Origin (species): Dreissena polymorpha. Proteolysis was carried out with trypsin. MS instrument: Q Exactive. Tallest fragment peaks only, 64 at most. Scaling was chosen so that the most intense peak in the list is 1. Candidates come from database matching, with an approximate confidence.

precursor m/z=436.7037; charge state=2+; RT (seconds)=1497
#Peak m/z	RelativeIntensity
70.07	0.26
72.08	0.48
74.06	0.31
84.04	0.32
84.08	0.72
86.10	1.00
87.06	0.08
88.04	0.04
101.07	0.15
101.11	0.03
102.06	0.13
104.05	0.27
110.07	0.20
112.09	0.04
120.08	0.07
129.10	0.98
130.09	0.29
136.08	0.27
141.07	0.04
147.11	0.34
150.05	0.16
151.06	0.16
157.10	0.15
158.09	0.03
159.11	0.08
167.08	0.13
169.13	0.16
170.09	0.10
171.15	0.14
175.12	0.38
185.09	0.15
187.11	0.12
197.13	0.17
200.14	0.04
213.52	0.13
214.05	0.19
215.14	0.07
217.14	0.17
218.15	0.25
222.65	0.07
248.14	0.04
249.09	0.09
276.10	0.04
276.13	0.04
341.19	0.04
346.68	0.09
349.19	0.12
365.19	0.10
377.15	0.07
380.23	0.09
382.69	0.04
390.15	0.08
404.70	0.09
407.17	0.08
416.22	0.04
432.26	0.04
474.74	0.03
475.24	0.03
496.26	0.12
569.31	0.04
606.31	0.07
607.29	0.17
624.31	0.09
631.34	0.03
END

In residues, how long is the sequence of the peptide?
7 amino acid residues.

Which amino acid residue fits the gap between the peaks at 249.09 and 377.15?
A residue mass of 128.06, that of glutamine (Q), matches the observed gap of 128.06.

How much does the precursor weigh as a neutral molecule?
From (m/z − 1.00728) × 2 we get 871.393 Da.

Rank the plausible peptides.
1. TM[+15.9949]QFMAK, 99%

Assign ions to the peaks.
  74.06 a1
  84.04 imm(Q-17)
  84.08 imm(K-17)
  101.07 imm(Q)
  101.11 imm(K)
  104.05 imm(M)
  120.08 imm(F)
  129.10 y1-18
  130.09 y1-17
  147.11 y1
  185.09 b2-64
  200.14 y2-18
  218.15 y2
  249.09 b2
  349.19 y3
  377.15 b3
  404.70 p-64(2+)
  407.17 int QFM
  496.26 y4
  607.29 y5-17
  624.31 y5

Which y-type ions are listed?
y1, y2, y3, y4 and y5.